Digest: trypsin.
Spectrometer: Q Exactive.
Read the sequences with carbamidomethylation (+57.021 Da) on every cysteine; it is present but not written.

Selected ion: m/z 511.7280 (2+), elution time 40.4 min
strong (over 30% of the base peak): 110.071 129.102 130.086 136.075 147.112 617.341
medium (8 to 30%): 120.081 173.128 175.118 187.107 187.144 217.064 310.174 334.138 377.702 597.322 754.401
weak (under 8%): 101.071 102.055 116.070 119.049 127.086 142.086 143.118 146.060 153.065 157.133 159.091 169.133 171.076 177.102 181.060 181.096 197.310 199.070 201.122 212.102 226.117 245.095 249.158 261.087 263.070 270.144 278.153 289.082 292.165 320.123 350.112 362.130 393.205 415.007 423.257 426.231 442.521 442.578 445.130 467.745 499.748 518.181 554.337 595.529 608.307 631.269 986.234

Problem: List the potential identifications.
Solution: M[Oxidation]DYSSLYK
Certainty: very high

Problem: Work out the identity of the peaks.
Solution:
129.102	y1-H2O
130.086	y1-NH3
136.075	Imm-Y
147.112	y1
199.070	b2-CH4SO
263.070	b2
292.165	y2-H2O
310.174	y2
362.130	b3-CH4SO
423.257	y3
597.322	y5

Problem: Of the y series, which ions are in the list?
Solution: y1, y2, y3 and y5.

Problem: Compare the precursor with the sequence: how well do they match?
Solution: We calculate m/z 511.7286, so the error is -1.2 ppm.